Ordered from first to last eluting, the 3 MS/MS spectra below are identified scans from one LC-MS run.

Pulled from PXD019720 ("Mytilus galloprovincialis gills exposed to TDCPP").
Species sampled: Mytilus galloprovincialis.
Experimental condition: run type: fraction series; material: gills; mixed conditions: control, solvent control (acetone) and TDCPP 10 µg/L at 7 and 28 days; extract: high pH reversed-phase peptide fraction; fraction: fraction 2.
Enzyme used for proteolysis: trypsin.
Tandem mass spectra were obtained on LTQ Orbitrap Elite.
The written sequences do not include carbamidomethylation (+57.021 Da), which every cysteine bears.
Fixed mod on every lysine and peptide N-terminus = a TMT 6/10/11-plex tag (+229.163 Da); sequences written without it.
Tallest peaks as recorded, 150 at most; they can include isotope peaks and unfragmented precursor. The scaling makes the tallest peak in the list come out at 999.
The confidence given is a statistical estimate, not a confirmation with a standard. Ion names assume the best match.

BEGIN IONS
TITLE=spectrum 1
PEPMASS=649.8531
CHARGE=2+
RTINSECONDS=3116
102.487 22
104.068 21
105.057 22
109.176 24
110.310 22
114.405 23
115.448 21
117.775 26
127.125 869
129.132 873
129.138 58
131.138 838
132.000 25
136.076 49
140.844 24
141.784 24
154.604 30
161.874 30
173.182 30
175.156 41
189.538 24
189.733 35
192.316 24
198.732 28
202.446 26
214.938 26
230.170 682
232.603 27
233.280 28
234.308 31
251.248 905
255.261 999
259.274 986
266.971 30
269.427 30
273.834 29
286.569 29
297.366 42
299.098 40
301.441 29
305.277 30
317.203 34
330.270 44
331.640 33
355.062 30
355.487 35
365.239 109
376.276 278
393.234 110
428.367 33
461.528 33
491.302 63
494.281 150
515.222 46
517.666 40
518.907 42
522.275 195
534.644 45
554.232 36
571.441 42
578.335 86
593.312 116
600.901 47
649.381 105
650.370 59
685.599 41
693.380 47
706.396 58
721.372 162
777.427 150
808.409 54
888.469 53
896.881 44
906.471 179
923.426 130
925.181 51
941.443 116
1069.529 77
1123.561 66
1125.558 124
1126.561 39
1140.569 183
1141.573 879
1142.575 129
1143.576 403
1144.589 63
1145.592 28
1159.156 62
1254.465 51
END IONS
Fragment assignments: 127.13: reporter ion, 129.13: reporter ion, 129.14: reporter ion, 131.14: reporter ion, 136.08: imm(Y), 230.17: tag ion, 365.24: a1, 376.28: y1, 393.23: b1, 491.30: y2, 494.28: a2, 522.28: b2, 578.34: y3, 593.31: b3, 693.38: a4, 706.40: y4, 721.37: b4, 777.43: y5, 808.41: b5, 888.47: y6-H2O, 906.47: y6, 923.43: b6
Candidate: YEAQSDK
Confidence: 0.99
Competing matches: n/a
Calculated monoisotopic mass: 1297.6920 Da
Share of listed intensity explained: 44%
Protein's organism: Mytilus galloprovincialis

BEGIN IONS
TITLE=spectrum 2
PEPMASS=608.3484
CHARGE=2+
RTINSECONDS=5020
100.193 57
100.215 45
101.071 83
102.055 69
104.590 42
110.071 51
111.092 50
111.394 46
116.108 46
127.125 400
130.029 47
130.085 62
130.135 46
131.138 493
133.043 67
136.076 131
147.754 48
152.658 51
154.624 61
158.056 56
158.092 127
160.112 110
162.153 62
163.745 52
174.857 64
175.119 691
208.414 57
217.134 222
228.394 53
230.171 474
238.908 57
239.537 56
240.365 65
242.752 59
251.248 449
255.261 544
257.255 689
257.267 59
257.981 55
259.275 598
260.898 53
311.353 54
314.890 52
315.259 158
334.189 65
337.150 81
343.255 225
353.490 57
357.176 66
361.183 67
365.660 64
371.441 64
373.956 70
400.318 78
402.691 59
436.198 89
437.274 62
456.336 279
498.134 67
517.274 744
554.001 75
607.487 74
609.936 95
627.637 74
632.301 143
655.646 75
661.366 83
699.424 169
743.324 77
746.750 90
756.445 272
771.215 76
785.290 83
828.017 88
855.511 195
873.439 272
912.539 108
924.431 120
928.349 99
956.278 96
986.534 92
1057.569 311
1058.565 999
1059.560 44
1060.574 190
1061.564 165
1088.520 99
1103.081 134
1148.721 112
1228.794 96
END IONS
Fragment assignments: 101.07: imm(Q), 127.13: reporter ion, 130.14: reporter ion, 131.14: reporter ion, 158.09: y1-NH3, 175.12: y1, 230.17: tag ion, 315.26: a1, 343.26: b1, 357.18: internal IQD, 361.18: y3, 456.34: b2, 517.27: y5, 632.30: y6, 699.42: b4, 756.45: b5, 855.51: b6, 873.44: y8
Candidate: IIQDGVADR
Confidence: 0.99
Competing matches: n/a
Calculated monoisotopic mass: 1214.6822 Da
Share of listed intensity explained: 36%
Protein's organism: Mytilus galloprovincialis

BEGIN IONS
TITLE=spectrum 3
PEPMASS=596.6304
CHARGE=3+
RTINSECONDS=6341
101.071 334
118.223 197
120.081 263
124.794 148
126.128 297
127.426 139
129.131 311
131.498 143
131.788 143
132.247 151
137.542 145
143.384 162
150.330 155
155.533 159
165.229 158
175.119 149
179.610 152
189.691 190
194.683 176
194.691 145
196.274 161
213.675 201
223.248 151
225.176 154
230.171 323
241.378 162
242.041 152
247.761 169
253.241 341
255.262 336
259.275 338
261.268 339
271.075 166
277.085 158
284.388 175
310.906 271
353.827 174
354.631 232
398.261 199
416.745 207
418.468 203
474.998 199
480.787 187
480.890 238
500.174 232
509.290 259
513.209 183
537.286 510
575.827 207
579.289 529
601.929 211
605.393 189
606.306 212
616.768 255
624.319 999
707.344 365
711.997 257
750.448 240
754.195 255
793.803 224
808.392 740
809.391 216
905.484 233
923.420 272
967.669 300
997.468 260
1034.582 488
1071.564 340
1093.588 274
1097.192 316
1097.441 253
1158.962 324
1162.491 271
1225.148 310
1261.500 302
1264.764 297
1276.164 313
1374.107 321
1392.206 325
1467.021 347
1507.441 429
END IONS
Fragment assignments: 101.07: imm(Q), 120.08: imm(F), 126.13: reporter ion, 129.13: reporter ion, 175.12: y1, 230.17: tag ion, 509.29: a3, 537.29: b3, 579.29: y5, 606.31: b4-H2O, 624.32: b4, 707.34: y6, 808.39: y7, 809.39: y7 13C, 923.42: y8
Candidate: SGYSLQDTQGFAER
Confidence: 0.99
Competing matches: n/a
Calculated monoisotopic mass: 1786.8689 Da
Share of listed intensity explained: 28%